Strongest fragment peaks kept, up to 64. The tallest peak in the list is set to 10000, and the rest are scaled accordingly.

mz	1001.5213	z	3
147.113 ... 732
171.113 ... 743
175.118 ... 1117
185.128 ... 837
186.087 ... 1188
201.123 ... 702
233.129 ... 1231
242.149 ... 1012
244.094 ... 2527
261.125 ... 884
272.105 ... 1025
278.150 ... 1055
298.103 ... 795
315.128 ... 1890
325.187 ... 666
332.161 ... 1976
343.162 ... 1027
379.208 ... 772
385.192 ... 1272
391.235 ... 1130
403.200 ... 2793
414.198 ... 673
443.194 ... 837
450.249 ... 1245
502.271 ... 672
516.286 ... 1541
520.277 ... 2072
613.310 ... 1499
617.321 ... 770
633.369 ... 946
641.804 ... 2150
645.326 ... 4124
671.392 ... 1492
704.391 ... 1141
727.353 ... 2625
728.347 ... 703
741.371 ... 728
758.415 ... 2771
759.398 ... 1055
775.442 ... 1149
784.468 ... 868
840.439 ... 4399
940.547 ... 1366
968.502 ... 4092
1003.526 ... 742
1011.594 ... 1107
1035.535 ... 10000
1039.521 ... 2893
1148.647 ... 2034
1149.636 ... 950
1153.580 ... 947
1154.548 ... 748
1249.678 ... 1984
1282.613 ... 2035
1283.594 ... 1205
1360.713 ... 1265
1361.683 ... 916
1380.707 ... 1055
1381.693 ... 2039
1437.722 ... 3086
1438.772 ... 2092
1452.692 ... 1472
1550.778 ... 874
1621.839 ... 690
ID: VAAHAYNIQANEVAIGMTIPYAALEIMK, 99%
Formula: C135H216N34O39S2
Matched intensity: 73%
From protein: Enoyl-CoA hydratase EchA3 (echA3, A0A2I7W4I2)
Residues: 119-146
Organism: Mycobacterium tuberculosis
Fragment annotation:
| m/z | ion |
|---|---|
| 147.113 | y1 |
| 171.113 | b2 |
| 185.128 | int AI |
| 186.087 | int AN |
| 242.149 | b3 |
| 244.094 | int NE |
| 261.125 | y2-NH3 |
| 278.150 | y2 |
| 315.128 | int ANE |
| 332.161 | int PYA |
| 343.162 | int NEV |
| 379.208 | b4 |
| 391.235 | y3 |
| 403.200 | int IGMT |
| 414.198 | int ANEV |
| 450.249 | b5 |
| 502.271 | y4-H2O |
| 520.277 | y4 |
| 613.310 | b6 |
| 633.369 | y5 |
| 641.804 | b12²⁺ |
| 645.326 | int PYAALE |
| 704.391 | y6 |
| 727.353 | b7 |
| 758.415 | y7-NH3 |
| 775.442 | y7 |
| 840.439 | b8 |
| 968.502 | b9 |
| 1035.535 | y9 |
| 1039.521 | b10 |
| 1148.647 | y10 |
| 1153.580 | b11 |
| 1249.678 | y11 |
| 1282.613 | b12 |
| 1380.707 | y12 |
| 1381.693 | b13 |
| 1437.722 | y13 |
| 1621.839 | y15 |

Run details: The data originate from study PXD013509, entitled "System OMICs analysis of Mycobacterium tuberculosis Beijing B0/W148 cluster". This one is from Mycobacterium tuberculosis. Recorded for this sample: material: cells; medium: Middlebrook 7H9 with OADC; extract: whole-cell lysate, in-gel trypsin digest. The proteins were cleaved with trypsin. These spectra were measured on Q Exactive.